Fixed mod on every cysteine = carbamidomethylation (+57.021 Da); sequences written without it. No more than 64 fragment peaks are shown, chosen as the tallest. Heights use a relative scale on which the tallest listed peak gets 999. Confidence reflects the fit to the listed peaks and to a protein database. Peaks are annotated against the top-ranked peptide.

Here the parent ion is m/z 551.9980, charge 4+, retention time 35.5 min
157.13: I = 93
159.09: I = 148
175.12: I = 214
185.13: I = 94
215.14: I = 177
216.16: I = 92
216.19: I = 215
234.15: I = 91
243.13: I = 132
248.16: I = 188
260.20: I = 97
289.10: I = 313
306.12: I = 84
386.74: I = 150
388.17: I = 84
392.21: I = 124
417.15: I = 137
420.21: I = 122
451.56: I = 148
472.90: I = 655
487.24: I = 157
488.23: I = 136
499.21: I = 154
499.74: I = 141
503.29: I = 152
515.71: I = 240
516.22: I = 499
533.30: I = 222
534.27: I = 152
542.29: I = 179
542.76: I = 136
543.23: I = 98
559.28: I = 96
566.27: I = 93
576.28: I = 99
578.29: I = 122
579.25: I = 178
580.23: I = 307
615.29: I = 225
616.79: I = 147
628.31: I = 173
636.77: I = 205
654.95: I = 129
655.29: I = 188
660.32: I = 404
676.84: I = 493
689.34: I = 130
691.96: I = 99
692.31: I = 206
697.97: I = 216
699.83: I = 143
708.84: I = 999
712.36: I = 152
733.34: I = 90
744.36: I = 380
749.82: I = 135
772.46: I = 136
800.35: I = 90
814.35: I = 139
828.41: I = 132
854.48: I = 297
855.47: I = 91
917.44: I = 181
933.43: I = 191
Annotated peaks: 234.15 -> y_2 +SK, 392.21 -> y_4 +GT, 578.29 -> y_5 +W, 933.43 -> y_8 +PEE, 654.95 -> y_16(3+), 697.97 -> y_17(3+) +E, 243.13 -> b_2 +LE, 636.77 -> b_10(2+), 749.82 -> b_12(2+) +PE, 814.35 -> b_13(2+) +E, 543.23 -> b_13(3+), 159.09 -> y_3-18(2+), 516.22 -> y_9-17(2+), 215.14 -> a_2, 655.29 -> y_16(3+) 13C
Leading candidate: LEEDRENRDDPEEWGTSK
Certainty: 90%
Modifications: none
Elemental formula: C90H137N27O38
Monoisotopic mass: 2203.9618 Da
Error: +0.5 ppm
Matched intensity: 21%
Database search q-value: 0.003
Source protein: Golgb1 protein (Golgb1, B2RWW2)
Stretches of unproven order: E3-D10, P11-E12, G15-T16, S17-K18

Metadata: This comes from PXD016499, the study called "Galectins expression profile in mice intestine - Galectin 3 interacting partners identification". Source species: Mus musculus. Sample conditions: strain: C57BL/6; material: jejunum enterocytes. Cleavage enzyme: trypsin. The peptide ions were fragmented by HCD.